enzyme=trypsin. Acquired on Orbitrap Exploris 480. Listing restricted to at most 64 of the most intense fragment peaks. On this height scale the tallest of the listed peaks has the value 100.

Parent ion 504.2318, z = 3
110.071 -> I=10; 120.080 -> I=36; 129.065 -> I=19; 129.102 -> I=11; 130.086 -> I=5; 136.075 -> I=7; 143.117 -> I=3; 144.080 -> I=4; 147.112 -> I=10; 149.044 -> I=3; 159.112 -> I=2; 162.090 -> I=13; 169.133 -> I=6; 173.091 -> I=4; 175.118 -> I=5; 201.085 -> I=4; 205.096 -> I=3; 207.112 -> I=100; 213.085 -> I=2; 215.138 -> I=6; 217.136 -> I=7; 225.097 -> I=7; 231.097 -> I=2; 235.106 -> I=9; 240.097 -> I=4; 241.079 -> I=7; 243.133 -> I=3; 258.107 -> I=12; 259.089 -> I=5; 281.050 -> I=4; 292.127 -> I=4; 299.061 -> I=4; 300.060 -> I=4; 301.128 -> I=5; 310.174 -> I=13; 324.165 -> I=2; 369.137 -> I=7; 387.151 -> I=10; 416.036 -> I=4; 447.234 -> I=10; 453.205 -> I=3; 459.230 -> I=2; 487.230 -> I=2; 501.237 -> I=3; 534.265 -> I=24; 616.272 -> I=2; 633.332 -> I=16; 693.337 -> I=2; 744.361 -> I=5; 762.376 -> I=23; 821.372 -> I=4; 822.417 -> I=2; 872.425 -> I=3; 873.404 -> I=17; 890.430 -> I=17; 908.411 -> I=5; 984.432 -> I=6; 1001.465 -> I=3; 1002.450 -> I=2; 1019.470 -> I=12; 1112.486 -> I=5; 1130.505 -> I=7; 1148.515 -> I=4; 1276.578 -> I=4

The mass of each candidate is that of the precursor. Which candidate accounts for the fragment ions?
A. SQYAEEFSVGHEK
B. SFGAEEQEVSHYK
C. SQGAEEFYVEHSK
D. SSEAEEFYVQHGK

B

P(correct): 0.99
Peaks accounted for: y1 = 147.112; y2 = 310.174; y3 = 447.234; y4 = 534.265; y5 = 633.332; y6 = 762.376; y7 = 890.430; y8 = 1019.470; y9 = 1148.515; y11 = 1276.578; b2 = 235.106; b3 = 292.127; y1-H2O = 129.102; y1-NH3 = 130.086; y6-H2O = 744.361; y7-H2O = 872.425; y7-NH3 = 873.404; y8-H2O = 1001.465; y8-NH3 = 1002.450; y8-H2O²⁺ = 501.237; y9-H2O = 1130.505; a2 = 207.112; internal GA = 129.065; internal AE-CO = 173.091; internal AE = 201.085; internal FG = 205.096; internal SH = 225.097; internal EE-CO = 231.097; internal EQ-H2O = 240.097; internal EE-H2O = 241.079; internal EQ = 258.107; internal EE = 259.089; internal HY = 301.128; internal VSH = 324.165; internal EEQ-H2O = 369.137; internal EEQ = 387.151; internal EVSH = 453.205; internal VSHY = 487.230; Imm-H = 110.071; Imm-F = 120.080; Imm-Y = 136.075